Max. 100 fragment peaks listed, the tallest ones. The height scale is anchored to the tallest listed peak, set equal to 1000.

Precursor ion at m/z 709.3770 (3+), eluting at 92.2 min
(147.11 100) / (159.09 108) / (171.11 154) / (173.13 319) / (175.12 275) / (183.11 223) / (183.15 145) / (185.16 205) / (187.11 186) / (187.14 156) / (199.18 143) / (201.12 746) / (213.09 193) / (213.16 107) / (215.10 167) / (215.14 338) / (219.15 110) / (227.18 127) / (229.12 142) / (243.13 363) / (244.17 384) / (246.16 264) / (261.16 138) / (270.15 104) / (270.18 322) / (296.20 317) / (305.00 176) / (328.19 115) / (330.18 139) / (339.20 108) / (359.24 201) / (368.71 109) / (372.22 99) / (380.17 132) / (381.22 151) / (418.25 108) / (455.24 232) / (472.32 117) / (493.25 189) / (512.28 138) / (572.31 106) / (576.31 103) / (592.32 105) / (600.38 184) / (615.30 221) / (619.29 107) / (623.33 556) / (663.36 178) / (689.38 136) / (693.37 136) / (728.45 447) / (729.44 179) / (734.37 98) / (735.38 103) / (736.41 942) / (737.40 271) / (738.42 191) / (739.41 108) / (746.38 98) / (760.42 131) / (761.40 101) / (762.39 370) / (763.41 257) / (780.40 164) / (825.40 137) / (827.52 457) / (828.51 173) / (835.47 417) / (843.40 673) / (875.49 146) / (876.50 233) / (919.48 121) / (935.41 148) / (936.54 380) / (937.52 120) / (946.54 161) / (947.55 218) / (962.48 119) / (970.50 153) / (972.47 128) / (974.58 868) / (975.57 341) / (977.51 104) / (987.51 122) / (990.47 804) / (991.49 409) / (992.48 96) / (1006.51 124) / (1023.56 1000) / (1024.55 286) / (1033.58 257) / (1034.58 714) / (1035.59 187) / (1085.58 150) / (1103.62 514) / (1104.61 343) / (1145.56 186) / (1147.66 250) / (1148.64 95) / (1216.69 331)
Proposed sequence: DLKEELDFISTVINQHPK
Assignment confidence: confident
Bonds covered: 12 of 17; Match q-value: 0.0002; Order not shown by the fragments: D1-L2, K3-E5, L6-D7, N14-Q15
Matched peaks: y1+ (147.11); y2+ (244.17); y3+ (381.22); y5+ (623.33); y6+ (736.41); y6++ (368.71); y7+ (835.47); y7++ (418.25); y8+ (936.54); y9+ (1023.56); y9++ (512.28); b2+ (229.12); b5+ (615.30); b7+ (843.40); b8+ (990.47); y9-NH3+ (1006.51); b3-H2O+ (339.20); b7-H2O+ (825.40); b8-H2O+ (972.47); a2+ (201.12); a8+ (962.48); internal NQH (380.17); internal INQH (493.25)

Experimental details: The digesting enzyme was trypsin. Measured on Q Exactive HF-X (HCD).